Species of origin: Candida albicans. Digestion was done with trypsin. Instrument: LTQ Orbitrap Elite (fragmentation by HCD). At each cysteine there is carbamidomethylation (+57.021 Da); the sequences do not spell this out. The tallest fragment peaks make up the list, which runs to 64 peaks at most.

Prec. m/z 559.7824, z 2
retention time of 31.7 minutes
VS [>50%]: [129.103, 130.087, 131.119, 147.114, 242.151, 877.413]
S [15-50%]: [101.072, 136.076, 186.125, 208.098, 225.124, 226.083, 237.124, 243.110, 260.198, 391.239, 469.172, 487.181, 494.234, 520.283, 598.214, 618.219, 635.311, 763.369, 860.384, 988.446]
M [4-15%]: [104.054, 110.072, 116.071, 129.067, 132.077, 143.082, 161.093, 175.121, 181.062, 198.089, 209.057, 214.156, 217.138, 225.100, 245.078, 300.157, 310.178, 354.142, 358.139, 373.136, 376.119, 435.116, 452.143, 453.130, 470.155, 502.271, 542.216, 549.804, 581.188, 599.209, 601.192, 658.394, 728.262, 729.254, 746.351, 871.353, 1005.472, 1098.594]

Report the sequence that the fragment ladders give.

Precursor m/z 559.7824, charge 2+, neutral mass 1117.550 Da.

y ladder, starting at 19.018 for water plus a proton, read from the C-terminus:
y1 147.114: +128.096 = K
y2 260.198: +113.084 = L/I
y3 391.239: +131.041 = M
y4 520.283: +129.044 = E
y5 635.311: +115.028 = D
y6 763.369: +128.058 = Q
y7 877.413: +114.044 = N
y8 1005.472: +128.059 = Q
Mass difference, last y ion to MH+: 113.09 = L/I

IQNQDEMIK is the matched peptide, and its calculated mass is 1117.544 Da. The ladders do not distinguish L from I.

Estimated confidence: 99%
Ion assignments: 147.114: y1+, 877.413: y7+, 129.103: y1-H2O+, 130.087: y1-NH3+, 242.151: b2+, 243.110: int. QN, 260.198: y2+, 225.124: b2-NH3+, 487.181: int. NQDE, 988.446: y8-NH3+, 101.072: immonium Q, 494.234: y8-H2O++, 520.283: y4+, 391.239: y3+, 635.311: y5+, 763.369: y6+, 860.384: y7-NH3+, 376.119: int. DEM, 1005.472: y8+, 358.139: int. NQD, 245.078: int. DE, 373.136: int. QDE, 502.271: y4-H2O+, 104.054: immonium M, 214.156: a2+